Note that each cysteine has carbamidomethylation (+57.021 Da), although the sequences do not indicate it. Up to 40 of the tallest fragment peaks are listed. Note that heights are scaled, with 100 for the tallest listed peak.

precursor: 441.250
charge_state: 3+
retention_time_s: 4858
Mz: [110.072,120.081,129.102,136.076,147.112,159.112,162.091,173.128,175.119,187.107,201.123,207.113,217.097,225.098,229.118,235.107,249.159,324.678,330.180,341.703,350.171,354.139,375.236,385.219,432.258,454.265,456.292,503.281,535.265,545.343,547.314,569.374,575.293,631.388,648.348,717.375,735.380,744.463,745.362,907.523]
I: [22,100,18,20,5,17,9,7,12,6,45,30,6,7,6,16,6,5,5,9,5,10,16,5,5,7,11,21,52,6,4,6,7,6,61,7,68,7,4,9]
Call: DLSVYLKPGTTK, probability 0.99
Mods: none
Molecular formula: C60H100N14O19
Share of listed intensity explained: 21%
Protein: Fc receptor-like A (Fcrla, Q920A9)
Location: 337-348
Protein's organism: Mus musculus
Residues whose order the peaks leave open: D1-L2, S3-V4, L6-K7, P8-T11
Matched peaks:
201.123 → a2
503.281 → y5
136.076 → immonium Y
129.102 → y1-H2O
907.523 → y8
454.265 → y8²⁺
744.463 → y7
229.118 → b2
147.112 → y1
547.314 → y10²⁺
Further peaks fit a co-eluting peptide: FSLCSIR [z=2] - y1 175.119, b2 235.107, y3 375.236, y4 535.265, y5 648.348, y6 735.380

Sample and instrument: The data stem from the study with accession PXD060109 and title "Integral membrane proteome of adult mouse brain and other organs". Sample species: Mus musculus. The peptides come from proteins digested with trypsin.